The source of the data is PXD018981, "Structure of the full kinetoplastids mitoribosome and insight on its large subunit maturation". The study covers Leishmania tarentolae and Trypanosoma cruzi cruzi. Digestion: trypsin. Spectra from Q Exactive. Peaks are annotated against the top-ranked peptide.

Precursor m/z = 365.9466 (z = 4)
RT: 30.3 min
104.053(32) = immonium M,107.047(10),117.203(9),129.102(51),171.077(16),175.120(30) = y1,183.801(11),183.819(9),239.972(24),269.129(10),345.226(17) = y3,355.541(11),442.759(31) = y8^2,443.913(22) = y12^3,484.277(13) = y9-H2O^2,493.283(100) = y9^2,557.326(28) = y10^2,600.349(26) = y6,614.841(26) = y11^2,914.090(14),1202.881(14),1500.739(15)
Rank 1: MTDKTQRPSAGLR (prob. 0.99)
Calculated monoisotopic mass: 1459.7565 Da
Mass error: +0.5 ppm
Matched intensity: 63%
Bond coverage: 8 of 12
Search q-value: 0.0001